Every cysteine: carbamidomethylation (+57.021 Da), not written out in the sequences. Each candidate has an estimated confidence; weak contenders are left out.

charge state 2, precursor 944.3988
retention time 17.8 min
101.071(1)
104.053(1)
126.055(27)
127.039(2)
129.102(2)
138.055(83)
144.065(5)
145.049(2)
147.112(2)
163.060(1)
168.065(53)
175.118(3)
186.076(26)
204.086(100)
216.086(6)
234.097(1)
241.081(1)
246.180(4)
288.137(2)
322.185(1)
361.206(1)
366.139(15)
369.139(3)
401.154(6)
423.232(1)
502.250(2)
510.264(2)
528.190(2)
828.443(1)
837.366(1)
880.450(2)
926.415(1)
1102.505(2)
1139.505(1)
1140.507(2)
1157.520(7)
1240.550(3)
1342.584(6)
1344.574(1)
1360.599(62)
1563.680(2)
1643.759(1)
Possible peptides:
1. EEQFN(+730.26)STFR, probability 0.90
Mods: an N-glycan of composition HexNAc2Hex2 on N5
Molecular formula: C78H118N16O38
Precursor error: +2.0 ppm
Backbone bonds with an ion: 4 of 8
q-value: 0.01
Neutral mass: 1886.783 Da
Peak assignments: 101.07 = imm(Q), 138.06 = ox HexNAc fragment, 144.07 = ox HexNAc fragment, 168.07 = ox HexNAc-2H2O, 175.12 = y1, 186.08 = ox HexNAc-H2O, 204.09 = ox HexNAc, 241.08 = b2-H2O, 322.19 = y2, 366.14 = ox HexHexNAc, 369.14 = b3-H2O, 423.23 = y3, 510.26 = y4, 528.19 = ox Hex2HexNAc, 1157.52 = Y0, 1360.60 = Y1, 1563.68 = Y2

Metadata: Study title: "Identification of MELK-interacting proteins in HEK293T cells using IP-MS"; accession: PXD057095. This sample is of Homo sapiens origin. Proteolysis was carried out with trypsin. Spectra were recorded on Q Exactive HF using HCD fragmentation.